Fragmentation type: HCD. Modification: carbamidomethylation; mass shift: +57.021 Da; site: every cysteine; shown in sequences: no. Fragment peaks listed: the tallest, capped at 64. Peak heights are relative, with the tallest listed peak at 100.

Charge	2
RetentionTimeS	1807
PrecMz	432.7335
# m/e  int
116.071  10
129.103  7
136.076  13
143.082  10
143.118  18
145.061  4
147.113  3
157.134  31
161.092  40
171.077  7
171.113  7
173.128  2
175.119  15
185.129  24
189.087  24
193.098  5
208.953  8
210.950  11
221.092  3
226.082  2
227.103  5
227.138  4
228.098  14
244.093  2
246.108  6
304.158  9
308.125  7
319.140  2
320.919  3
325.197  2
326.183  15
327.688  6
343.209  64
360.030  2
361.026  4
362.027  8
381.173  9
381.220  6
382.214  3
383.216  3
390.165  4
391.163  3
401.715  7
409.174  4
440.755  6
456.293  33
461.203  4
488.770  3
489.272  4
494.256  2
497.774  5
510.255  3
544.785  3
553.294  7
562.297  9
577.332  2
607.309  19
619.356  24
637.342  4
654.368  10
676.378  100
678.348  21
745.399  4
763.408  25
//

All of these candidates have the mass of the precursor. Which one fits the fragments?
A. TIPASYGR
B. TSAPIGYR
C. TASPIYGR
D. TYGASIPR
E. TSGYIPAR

E

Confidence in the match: high, 99%
Identified fragments: 676.378 = y6, 343.209 = y3, 161.092 = a2, 456.293 = y4, 763.408 = y7, 189.087 = b2, 619.356 = y5, 175.119 = y1, 326.183 = y3-NH3, 228.098 = b3-H2O, 136.076 = Y immonium, 171.077 = b2-H2O, 308.125 = SGY internal, 246.108 = b3, 193.098 = GY-CO internal, 745.399 = y7-H2O, 409.174 = b4, 145.061 = SG internal, 221.092 = GY internal, 391.163 = b4-H2O, 325.197 = y3-H2O